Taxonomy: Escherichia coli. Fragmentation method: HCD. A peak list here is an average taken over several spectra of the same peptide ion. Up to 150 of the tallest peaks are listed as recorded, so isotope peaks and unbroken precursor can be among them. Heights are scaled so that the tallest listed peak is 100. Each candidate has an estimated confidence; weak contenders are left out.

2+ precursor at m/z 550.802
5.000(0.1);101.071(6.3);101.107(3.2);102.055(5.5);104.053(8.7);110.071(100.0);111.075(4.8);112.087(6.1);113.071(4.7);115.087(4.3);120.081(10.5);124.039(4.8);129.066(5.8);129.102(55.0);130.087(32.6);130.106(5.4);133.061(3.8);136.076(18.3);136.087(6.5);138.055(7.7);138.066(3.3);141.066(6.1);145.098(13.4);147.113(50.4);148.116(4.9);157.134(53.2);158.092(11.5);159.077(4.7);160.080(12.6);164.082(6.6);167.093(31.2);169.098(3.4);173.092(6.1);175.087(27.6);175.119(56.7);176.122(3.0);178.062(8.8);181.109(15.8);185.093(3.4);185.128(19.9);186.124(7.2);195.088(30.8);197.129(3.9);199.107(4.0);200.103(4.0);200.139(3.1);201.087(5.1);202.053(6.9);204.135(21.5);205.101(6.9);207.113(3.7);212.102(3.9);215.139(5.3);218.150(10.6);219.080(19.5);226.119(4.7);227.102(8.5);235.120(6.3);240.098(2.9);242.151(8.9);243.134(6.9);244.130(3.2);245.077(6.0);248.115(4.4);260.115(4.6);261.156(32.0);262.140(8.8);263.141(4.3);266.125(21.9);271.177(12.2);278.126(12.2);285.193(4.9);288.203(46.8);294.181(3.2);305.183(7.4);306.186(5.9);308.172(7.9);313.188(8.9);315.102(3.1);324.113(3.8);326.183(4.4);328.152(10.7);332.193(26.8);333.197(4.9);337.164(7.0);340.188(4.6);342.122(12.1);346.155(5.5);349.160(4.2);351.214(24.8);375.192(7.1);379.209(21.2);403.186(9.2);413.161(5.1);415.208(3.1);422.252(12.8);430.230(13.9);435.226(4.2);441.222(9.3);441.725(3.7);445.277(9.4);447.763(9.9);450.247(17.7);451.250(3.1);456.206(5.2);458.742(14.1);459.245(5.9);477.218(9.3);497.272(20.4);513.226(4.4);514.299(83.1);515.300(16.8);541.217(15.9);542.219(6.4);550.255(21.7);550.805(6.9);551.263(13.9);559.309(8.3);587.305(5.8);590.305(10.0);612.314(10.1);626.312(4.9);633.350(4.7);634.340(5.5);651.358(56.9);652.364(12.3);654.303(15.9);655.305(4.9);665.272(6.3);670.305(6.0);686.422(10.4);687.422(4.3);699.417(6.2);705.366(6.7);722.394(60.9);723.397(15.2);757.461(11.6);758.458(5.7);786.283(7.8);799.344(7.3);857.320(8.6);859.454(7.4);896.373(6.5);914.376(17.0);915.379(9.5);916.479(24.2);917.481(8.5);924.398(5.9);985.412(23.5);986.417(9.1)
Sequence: ALGHAHPELR
Match confidence: almost certain
Chemical formula: C48H77N17O13 | Calculated mass: 1099.5887 Da | Bond coverage: 7 of 9 | Source protein: Succinylornithine transaminase (astC, P77581) | Residues: 52-61 | Stretches of unproven order: A1-L2, P7-E8
Identified fragments: 175.119 = y1, 288.203 = y2, 514.299 = y4, 651.358 = y5, 326.183 = y5^2, 722.394 = y6, 859.454 = y7, 430.230 = y7^2, 916.479 = y8, 458.742 = y8^2, 185.128 = b2, 242.151 = b3, 379.209 = b4, 450.247 = b5, 587.305 = b6, 158.092 = y1-17, 271.177 = y2-17, 497.272 = y4-17, 633.350 = y5-18, 705.366 = y6-17, 157.134 = a2, 351.214 = a4, 422.252 = a5, 559.309 = a6, 550.805 = prec^2, 167.093 = int GH-28, 195.088 = int GH, 199.107 = int PE-28, 215.139 = int EL-28, 227.102 = int PE, 235.120 = int HP, 243.134 = int EL, 266.125 = int GHA, 308.172 = int LGH, 340.188 = int PEL, 403.186 = int GHAH, 102.055 = imm. E, 110.071 = imm. H, 112.087 = imm. R-17, 111.075 = imm. H M+1, 176.122 = y1 M+1, 451.250 = b5 M+1, 459.245 = y8^2 M+1, 515.300 = y4 M+1, 652.364 = y5 M+1, 723.397 = y6 M+1, 917.481 = y8 M+1